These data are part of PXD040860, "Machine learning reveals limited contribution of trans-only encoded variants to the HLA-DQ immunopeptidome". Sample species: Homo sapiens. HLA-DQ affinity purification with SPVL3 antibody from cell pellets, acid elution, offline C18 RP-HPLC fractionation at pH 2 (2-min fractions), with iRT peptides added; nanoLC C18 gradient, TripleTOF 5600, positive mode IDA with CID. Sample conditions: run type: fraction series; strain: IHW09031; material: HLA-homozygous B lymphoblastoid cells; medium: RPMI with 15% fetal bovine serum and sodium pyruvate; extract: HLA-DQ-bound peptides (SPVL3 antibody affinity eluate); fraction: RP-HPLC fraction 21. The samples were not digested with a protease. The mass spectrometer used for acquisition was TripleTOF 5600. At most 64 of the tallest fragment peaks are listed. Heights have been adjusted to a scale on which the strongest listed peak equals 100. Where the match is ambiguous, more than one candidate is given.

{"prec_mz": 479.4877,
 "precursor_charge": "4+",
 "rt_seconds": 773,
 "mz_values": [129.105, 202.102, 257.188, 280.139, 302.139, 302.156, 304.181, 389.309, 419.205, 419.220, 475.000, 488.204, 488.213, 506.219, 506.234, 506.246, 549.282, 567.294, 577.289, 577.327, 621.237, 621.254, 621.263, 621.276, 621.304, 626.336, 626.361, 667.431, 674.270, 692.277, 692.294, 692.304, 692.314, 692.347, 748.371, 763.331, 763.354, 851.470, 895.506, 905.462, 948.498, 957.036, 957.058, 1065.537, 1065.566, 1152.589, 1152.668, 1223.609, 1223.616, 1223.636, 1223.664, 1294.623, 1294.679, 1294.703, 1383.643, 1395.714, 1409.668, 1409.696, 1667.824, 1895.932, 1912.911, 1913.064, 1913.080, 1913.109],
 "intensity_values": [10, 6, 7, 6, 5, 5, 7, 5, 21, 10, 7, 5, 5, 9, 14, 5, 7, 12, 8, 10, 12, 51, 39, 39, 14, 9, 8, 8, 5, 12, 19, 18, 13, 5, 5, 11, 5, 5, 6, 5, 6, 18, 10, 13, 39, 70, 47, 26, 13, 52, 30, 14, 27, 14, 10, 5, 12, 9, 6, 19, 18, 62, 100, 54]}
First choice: RFDSDAASPRGEPRAPW
P(correct): 0.99
PTMs: none
Elemental formula: C83H123N27O26
Theoretical neutral mass: 1913.9133 Da
Mass error: +4.4 ppm
Explained intensity: 30%
Bond coverage: 9 of 16
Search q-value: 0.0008
Stretches of unproven order: R1-F2, P9-E12, P13-A15, P16-W17
Ion assignments:
302.156: y2+
626.336: y5+
1065.566: y9+
1152.589: y10+
1223.636: y11+
1294.679: y12+
1409.696: y13+
304.181: b2+
419.205: b3+
506.234: b4+
621.263: b5+
692.304: b6+
763.331: b7+
488.213: b4-H2O+
302.139: b5-H2O++
763.354: b14-NH3++